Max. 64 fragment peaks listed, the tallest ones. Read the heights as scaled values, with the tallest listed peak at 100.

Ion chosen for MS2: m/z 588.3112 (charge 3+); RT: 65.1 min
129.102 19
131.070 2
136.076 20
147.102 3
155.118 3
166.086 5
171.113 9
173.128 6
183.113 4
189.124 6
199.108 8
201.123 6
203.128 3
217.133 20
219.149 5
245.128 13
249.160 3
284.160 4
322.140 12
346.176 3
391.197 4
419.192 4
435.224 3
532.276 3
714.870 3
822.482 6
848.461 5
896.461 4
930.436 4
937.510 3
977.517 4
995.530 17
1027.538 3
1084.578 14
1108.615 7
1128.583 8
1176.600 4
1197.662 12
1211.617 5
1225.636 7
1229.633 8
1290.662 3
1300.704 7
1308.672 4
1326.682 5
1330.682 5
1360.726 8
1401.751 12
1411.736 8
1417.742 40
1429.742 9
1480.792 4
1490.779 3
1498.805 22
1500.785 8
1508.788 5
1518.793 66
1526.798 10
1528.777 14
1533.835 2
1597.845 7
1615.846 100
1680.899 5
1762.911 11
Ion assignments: 189.124: y2, 822.482: y7, 937.510: y8, 1084.578: y9, 1197.662: y10, 1360.726: y11, 1417.742: y12, 1518.793: y13, 1615.846: y14, 245.128: b2, 346.176: b3, 171.113: y2-H2O, 1500.785: y13-H2O, 1597.845: y14-H2O, 217.133: a2, 1762.911: prec, 173.128: TV-CO internal, 183.113: TV-H2O internal, 199.108: PT internal, 201.123: TV internal, 322.140: TGY internal, 419.192: PTGY internal, 435.224: TGYI internal, 532.276: PTGYI internal, 136.076: Imm-Y
Best hit: FPTGYIFDRFKTTVA
Conf.: confident, 99%
Calculated mass: 1761.9090 Da
Precursor mass error: +1.6 ppm
Matched intensity: 61%
From protein: Equilibrative nucleobase transporter 1 (SLC43A3, Q8NBI5)
Measured neutral mass: 1761.912 Da

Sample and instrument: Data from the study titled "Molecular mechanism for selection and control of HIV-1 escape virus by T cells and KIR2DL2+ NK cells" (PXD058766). Organisms in this study: Homo sapiens and Human immunodeficiency virus 1. Sample conditions: strain: CD4.221-C*12:02; material: B lymphoblastoid cells; treatment: HIV-1 NL4-3 PolV472A infection; genotype: virus Pol V472A mutant; time: 3 days post infection; extract: HLA class I peptides (W6/32 immunoprecipitation); fraction: even fraction pool. Measurement was carried out with no protease digestion. The spectra were recorded on Q Exactive HF.